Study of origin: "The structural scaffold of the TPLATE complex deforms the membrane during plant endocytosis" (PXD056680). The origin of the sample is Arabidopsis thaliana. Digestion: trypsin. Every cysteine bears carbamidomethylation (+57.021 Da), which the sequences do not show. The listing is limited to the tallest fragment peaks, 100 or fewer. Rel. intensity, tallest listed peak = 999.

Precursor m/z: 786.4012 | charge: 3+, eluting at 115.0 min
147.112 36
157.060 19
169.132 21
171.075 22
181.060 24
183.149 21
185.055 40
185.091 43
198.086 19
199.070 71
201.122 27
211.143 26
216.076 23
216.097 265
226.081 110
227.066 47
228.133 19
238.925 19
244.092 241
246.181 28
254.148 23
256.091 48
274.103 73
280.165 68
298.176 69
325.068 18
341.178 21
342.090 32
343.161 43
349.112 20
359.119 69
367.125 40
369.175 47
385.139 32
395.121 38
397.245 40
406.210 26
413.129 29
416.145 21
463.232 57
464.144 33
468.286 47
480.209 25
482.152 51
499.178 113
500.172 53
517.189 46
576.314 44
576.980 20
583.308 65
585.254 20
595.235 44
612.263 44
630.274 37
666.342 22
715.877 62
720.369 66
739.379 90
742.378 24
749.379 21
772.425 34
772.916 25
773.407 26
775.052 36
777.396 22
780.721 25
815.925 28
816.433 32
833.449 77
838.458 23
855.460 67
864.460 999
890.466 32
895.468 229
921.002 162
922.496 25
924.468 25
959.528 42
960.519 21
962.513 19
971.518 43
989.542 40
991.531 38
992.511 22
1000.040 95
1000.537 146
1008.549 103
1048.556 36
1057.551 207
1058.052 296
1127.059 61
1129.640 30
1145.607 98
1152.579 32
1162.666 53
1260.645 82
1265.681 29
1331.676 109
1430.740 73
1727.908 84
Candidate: NEDGTIPSIVADHIGVYLGCVK
Certainty: high, 99%
Precursor error: +3.6 ppm
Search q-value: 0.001
Precursor neutral mass: 2356.182 Da
Order not shown by the fragments: N1-E2
Assigned peaks:
864.46,y16 2+
1058.05,y20 2+ 13C
216.10,a2
244.09,b2
895.47,y8
1057.55,y20 2+
921.00,y17 2+
1000.54,y19 2+ 13C
499.18,b5-H2O
226.08,b2-H2O
1331.68,y12
1008.55,y9
1145.61,y10
1000.04,y19 2+
739.38,y6
1727.91,y16
1260.65,y11
1430.74,y13
274.10,int DGT
298.18,int IPS
359.12,b3
280.17,int IPS-H2O
855.46,y16-H2O 2+
583.31,int PSIVAD
715.88,y13 2+
463.23,y4
256.09,int DGT-H2O
227.07,b2-NH3
517.19,b5
576.31,y5
612.26,b6-H2O
971.52,y18 2+
185.09,int PS
397.25,int PSIV
991.53,y9-NH3
630.27,b6
1048.56,y20-H2O 2+
147.11,y1
772.43,y14 2+
342.09,b3-NH3
816.43,y15 2+ 13C
815.93,y15 2+
246.18,y2
201.12,int SI
406.21,y3
211.14,int IP
780.72,precursor-NH3 3+
838.46,y7
666.34,y12 2+
183.15,int IP-CO
416.15,b4
962.51,y18-H2O 2+